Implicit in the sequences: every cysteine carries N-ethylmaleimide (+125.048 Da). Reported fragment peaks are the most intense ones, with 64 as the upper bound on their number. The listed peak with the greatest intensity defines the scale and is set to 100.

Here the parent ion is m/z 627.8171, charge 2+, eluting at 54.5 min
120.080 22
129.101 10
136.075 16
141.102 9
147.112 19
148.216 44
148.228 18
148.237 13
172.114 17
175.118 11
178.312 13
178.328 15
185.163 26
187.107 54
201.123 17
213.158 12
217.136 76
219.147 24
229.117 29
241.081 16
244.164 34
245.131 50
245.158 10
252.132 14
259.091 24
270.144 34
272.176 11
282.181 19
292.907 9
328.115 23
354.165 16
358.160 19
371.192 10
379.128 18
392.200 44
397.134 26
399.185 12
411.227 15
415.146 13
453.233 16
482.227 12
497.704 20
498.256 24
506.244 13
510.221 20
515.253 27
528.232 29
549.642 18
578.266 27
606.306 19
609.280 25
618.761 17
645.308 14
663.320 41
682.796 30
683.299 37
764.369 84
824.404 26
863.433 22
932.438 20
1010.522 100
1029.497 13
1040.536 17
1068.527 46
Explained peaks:
y2 +PA: 187.107
y7: 606.306
y8 +G: 663.320
y9 +T: 764.369
y10 +V: 863.433
y11 +F: 1010.522
b2 +MI: 245.131
b3 +F: 392.200
b11: 1068.527
a2: 217.136
a11: 1040.536
F immonium: 120.080
Proposed sequence: MIFVTGPGHGAPA
Match probability: 0.99
Theoretical neutral mass: 1253.6227 Da; Precursor mass error: -2.4 ppm; Matched intensity: 36%

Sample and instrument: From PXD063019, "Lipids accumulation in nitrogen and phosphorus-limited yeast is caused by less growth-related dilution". Species in the dataset: Yarrowia lipolytica and Rhodotorula toruloides. Digested with trypsin. Spectra were acquired by HCD fragmentation.